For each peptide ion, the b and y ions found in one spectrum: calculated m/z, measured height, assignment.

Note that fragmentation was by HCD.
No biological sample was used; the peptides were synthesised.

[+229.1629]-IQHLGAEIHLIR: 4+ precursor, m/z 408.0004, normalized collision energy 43
471.313, 999 <b_2>
343.254, 666 <b_1>
401.287, 533 <y_3>
175.119, 488 <y_1>
538.346, 355 <y_4>
608.372, 333 <b_3>
389.742, 289 <b_5²⁺>
304.690, 266 <b_3²⁺>
269.677, 244 <y_4²⁺>
288.203, 244 <y_2>
651.430, 133 <y_5>
361.232, 67 <b_4²⁺>
425.261, 67 <b_6²⁺>
908.531, 67 <y_8>
489.782, 44 <b_7²⁺>
780.473, 44 <y_6>

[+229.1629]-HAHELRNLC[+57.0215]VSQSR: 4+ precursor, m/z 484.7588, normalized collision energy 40
367.229, 999 <b_1>
477.242, 959 <y_4>
175.119, 929 <y_1>
438.266, 709 <b_2>
681.351, 500 <y_11²⁺>
576.310, 450 <y_5>
544.302, 390 <b_7²⁺>
616.830, 340 <y_10²⁺>
390.210, 280 <y_3>
363.203, 250 <b_7³⁺>
352.688, 240 <b_4²⁺>
262.151, 220 <y_2>
288.166, 220 <b_3²⁺>
736.341, 210 <y_6>
600.844, 160 <b_8²⁺>
680.859, 160 <b_9²⁺>
487.280, 150 <b_6²⁺>
184.118, 120 <b_1²⁺>
575.325, 110 <b_3>
963.468, 110 <y_8>
500.256, 90 <y_12³⁺>
704.368, 90 <b_4>

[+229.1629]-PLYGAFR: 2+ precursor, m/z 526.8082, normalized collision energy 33
175.119, 999 <y_1>
731.429, 749 <b_5>
660.392, 400 <b_4>
440.307, 380 <b_2>
878.497, 270 <b_6>
603.370, 200 <b_3>
613.309, 200 <y_5>
450.246, 150 <y_4>
726.393, 120 <y_6>
322.187, 50 <y_2>
327.223, 30 <b_1>
393.224, 20 <y_3>

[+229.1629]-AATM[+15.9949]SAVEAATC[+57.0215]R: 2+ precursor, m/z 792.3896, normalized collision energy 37
301.207, 999 <b_1>
578.271, 899 <y_5>
372.244, 799 <b_2>
175.119, 599 <y_1>
473.292, 500 <b_3>
877.420, 500 <y_8>
964.452, 500 <y_9>
707.314, 200 <y_6>
806.383, 200 <y_7>
335.150, 100 <y_2>
436.197, 100 <y_3>
507.234, 100 <y_4>

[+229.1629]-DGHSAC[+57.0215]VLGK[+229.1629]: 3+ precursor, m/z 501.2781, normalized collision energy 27
429.192, 999 <b_6²⁺>
433.297, 969 <y_2>
546.381, 929 <y_3>
478.727, 639 <b_7²⁺>
645.450, 250 <y_4>
349.177, 230 <b_5²⁺>
313.658, 190 <b_4²⁺>
535.269, 190 <b_8²⁺>
805.480, 160 <y_5>
697.347, 110 <b_5>
376.276, 100 <y_1>
539.278, 100 <b_3>
270.142, 70 <b_3²⁺>
626.310, 50 <b_4>
857.377, 50 <b_6>
403.244, 40 <y_5²⁺>
273.694, 30 <y_3²⁺>
563.779, 30 <b_9²⁺>
876.517, 30 <y_6>
956.446, 30 <b_7>
345.197, 20 <b_1>
402.219, 10 <b_2>
579.319, 10 <y_9²⁺>

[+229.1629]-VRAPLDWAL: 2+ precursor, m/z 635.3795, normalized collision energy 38
441.274, 999 <b_6²⁺>
534.314, 180 <b_7²⁺>
569.832, 150 <b_8²⁺>
881.541, 140 <b_6>
132.102, 40 <y_1>
203.139, 40 <y_2>
383.760, 20 <b_5²⁺>
485.340, 20 <b_2>
1067.620, 20 <b_7>
329.239, 10 <b_1>
766.514, 10 <b_5>

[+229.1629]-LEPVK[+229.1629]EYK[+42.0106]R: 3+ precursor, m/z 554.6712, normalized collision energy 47
472.297, 999 <b_2>
175.119, 869 <y_1>
343.254, 669 <b_1>
595.858, 390 <y_7²⁺>
508.288, 370 <y_3>
513.342, 300 <b_5²⁺>
577.863, 260 <b_6²⁺>
668.418, 180 <b_4>
569.350, 160 <b_3>
637.330, 150 <y_4>
345.224, 100 <y_2>
1190.709, 90 <y_7>
660.380, 80 <y_8²⁺>
994.588, 40 <y_5>
497.798, 30 <y_5²⁺>
547.332, 30 <y_6²⁺>